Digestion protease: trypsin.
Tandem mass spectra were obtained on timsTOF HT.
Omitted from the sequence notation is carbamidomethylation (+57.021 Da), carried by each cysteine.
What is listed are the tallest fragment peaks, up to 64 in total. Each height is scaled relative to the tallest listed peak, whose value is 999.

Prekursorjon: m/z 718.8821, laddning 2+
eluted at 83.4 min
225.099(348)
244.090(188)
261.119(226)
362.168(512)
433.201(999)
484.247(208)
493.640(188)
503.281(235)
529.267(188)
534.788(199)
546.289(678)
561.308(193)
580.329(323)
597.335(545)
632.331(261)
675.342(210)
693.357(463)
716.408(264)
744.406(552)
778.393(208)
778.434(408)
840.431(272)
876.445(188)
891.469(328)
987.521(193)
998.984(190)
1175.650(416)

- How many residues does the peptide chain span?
  The peptide is 12 residues long.

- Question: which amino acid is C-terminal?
  N, asparagine.

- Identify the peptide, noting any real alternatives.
  #1 IQNQLFFIATQN	0.99

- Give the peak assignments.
  y2 = 261.119; y3 = 362.168; y4 = 433.201; y5 = 546.289; y6 = 693.357; y7 = 840.431; b4 = 484.247; b5 = 597.335; b6 = 744.406; b7 = 891.469; y2-NH3 = 244.090; y5-NH3 = 529.267; y6-H2O = 675.342; b8-NH3 = 987.521; a6 = 716.408